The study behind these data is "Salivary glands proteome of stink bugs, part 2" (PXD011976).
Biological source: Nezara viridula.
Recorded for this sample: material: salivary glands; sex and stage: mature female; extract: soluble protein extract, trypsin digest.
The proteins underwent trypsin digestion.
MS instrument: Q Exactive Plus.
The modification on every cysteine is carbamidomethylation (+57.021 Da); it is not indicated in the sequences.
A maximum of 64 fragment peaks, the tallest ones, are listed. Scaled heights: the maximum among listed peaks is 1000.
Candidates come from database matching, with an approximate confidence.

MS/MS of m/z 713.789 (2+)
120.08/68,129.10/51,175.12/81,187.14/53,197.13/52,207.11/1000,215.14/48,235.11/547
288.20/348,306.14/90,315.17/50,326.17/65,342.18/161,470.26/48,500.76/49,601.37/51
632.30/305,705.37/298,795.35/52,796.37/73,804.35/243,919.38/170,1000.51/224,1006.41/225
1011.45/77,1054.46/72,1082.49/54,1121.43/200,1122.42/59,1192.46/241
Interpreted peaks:
120.08	F immonium
175.12	y(1)
207.11	a(2)
235.11	b(2)
288.20	y(2)
306.14	b(3)
632.30	y(6)
804.35	y(8)
919.38	y(9)
1006.41	y(10)
1121.43	y(11)
1192.46	y(12)
Putative peptide: SFADSDGDGN[Deamidated]GDLR
Confidence in the match: 0.90
Next best: n/a
Modified residues: deamidation on N10
Calculated monoisotopic mass: 1425.5644 Da
Share of listed intensity explained: 70%
Backbone bonds with an ion: 8 of 13
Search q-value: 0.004
Protein: alpha-glucosidase (NEZAVI_LOCUS11507, A0A9P0MRX4)
Residues: 45-58
Precursor neutral mass: 1425.563 Da
Stretches of unproven order: S1-F2, G7-D8, G9-D12